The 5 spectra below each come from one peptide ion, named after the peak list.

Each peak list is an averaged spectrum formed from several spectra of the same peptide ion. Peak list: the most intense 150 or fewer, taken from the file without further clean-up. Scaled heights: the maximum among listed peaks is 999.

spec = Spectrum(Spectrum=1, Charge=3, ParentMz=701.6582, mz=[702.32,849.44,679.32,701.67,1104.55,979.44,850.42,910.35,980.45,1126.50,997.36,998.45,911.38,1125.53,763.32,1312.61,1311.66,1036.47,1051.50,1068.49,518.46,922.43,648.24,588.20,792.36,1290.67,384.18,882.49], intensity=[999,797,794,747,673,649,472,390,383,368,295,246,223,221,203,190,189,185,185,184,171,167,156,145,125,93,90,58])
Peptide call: Q(pyro)TLGQHDFSAGEGLYTHMK
Estimated confidence: very strong, 99%
Share of listed intensity explained: 48%
Assignments:
* 518.46 = y9^2
* 648.24 = b6
* 679.32 = y5
* 763.32 = b7
* 792.36 = y6
* 849.44 = y7
* 850.42 = y7+i
* 882.49 = a8
* 910.35 = b8
* 911.38 = b8+i
* 997.36 = b9
* 1068.49 = b10
* 1125.53 = b11
* 1311.66 = b13
* 1312.61 = b13+i

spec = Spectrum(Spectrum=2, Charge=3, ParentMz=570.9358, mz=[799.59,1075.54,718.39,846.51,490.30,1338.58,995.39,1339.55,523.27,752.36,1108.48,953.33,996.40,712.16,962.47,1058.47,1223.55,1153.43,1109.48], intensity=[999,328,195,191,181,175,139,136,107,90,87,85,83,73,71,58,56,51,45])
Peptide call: IANAEHNDGADIDDLK
Estimated confidence: strong, 90%
Share of listed intensity explained: 66%
Assignments:
* 490.30 = y4
* 718.39 = y6
* 799.59 = y15^2
* 846.51 = y8
* 1058.47 = y10-NH3
* 1075.54 = y10
* 1108.48 = b11
* 1109.48 = b11+i

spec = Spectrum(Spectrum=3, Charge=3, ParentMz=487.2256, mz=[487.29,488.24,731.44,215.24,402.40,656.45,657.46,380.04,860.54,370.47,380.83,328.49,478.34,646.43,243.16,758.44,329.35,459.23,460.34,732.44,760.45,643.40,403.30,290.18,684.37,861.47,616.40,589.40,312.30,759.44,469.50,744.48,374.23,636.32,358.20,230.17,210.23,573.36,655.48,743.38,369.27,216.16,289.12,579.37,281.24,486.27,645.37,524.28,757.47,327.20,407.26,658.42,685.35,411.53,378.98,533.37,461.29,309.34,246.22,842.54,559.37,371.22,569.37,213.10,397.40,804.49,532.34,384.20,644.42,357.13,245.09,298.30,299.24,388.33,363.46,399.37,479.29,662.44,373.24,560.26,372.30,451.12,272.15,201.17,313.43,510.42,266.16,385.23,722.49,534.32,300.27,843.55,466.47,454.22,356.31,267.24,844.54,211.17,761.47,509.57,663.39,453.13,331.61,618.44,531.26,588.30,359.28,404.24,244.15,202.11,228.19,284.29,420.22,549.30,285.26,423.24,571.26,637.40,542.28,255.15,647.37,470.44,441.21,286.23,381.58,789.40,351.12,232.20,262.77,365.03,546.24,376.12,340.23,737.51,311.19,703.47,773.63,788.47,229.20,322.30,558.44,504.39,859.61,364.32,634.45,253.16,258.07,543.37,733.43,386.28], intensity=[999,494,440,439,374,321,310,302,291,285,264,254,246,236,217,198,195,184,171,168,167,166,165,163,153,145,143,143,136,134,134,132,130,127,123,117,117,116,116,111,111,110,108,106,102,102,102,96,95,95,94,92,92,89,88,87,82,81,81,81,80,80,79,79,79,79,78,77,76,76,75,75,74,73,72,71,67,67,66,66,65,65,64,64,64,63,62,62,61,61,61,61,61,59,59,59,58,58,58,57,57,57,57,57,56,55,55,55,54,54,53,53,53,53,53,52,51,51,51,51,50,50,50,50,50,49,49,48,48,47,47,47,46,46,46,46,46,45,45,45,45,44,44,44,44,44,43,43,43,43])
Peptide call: IEYTESTSAAMEK
Estimated confidence: strong, 90%
Share of listed intensity explained: 8%
Assignments:
* 215.24 = a2
* 243.16 = b2
* 407.26 = y3
* 478.34 = y4
* 479.29 = y4+i
* 549.30 = y5
* 636.32 = y6 or b5

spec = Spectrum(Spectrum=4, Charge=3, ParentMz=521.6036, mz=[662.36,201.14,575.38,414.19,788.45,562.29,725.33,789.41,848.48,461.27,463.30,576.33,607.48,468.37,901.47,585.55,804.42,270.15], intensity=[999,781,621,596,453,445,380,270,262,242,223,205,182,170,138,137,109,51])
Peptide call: EHFFINISLDTAR
Estimated confidence: strong, 90%
Share of listed intensity explained: 49%
Assignments:
* 414.19 = b3
* 575.38 = y5 or y10^2
* 662.36 = y6
* 788.45 = b6
* 789.41 = b6+i
* 901.47 = b7

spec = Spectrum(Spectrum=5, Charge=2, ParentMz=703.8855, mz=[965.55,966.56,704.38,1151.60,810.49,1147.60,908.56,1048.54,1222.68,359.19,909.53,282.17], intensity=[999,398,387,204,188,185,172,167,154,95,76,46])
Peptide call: LAASVGVSEAALYR
Estimated confidence: strong, 90%
Share of listed intensity explained: 65%
Assignments:
* 908.56 = y8
* 909.53 = y8+i
* 965.55 = y9
* 966.56 = y9+i
* 1151.60 = y11
* 1222.68 = y12

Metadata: The sample was obtained from Escherichia coli. The fragmentation method was HCD. Expect fragment mass errors of up to 0.5 m/z.